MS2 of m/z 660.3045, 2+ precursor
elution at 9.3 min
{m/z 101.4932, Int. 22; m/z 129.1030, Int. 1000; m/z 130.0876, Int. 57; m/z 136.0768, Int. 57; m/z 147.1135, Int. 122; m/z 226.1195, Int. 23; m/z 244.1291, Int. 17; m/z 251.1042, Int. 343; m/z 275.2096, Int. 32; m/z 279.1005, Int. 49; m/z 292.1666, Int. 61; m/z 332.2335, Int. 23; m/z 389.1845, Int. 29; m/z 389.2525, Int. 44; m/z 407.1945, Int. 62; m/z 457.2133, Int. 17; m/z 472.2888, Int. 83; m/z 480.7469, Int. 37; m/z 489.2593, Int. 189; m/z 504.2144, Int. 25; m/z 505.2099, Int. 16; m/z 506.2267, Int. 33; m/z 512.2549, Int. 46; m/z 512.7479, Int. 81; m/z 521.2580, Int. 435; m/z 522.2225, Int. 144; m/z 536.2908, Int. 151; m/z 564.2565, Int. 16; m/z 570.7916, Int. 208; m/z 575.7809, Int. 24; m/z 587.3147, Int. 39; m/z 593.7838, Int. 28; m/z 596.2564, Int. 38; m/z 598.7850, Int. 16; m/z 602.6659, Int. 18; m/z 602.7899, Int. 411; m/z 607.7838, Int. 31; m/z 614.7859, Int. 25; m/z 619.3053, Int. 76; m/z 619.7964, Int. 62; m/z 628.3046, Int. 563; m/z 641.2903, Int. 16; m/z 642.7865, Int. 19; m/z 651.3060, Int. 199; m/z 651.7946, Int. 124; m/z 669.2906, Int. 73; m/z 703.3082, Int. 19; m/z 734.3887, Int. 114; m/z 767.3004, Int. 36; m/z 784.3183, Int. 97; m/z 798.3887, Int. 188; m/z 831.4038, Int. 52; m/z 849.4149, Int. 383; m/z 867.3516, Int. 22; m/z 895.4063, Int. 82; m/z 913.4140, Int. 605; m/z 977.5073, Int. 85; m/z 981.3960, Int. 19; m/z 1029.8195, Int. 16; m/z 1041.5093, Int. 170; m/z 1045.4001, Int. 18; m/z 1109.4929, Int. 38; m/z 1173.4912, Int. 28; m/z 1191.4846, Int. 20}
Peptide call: DYKDFDM[Oxidation]GGKK
Assignment confidence: 99%
Monoisotopic mass: 1318.5864 Da; Mass error: +6.1 ppm; Cleavages seen: 10 of 10; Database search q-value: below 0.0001; Neutral mass: 1318.594 Da
Matched peaks: 129.1030 y1-18; 130.0876 y1-17; 136.0768 imm Y; 147.1135 y1; 244.1291 internal KD; 251.1042 a2; 275.2096 y2; 279.1005 b2; 292.1666 internal YK; 332.2335 y3; 389.1845 b3-18; 389.2525 y4; 407.1945 b3; 457.2133 y8^2; 472.2888 y5-64; 489.2593 y9-64^2; 504.2144 b4-18; 506.2267 internal KDFD; 512.2549 y9-18^2; 512.7479 y9-17^2; 521.2580 y9^2; 522.2225 b4; 536.2908 y5; 570.7916 y10-64^2; 587.3147 y6-64; 593.7838 y10-18^2; 602.7899 y10^2; 628.3046 precursor-64^2; 651.7946 precursor-17^2; 669.2906 b5; 734.3887 y7-64; 784.3183 b6; 798.3887 y7; 849.4149 y8-64; 867.3516 b7-64; 895.4063 y8-18; 913.4140 y8; 977.5073 y9-64; 981.3960 b9-64; 1041.5093 y9; 1045.4001 b9; 1109.4929 b10-64; 1173.4912 b10

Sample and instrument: Experimental condition: material: cells; genotype: wild type; treatment: electron donor: ethanol; dose: 20 mM; medium: sulfate basal medium with cobalt and vitamin B12; time: mid-exponential phase. The protein sample was treated with trypsin for digestion. The fragmentation method was HCD, and the measurements were made on Orbitrap Exploris 480.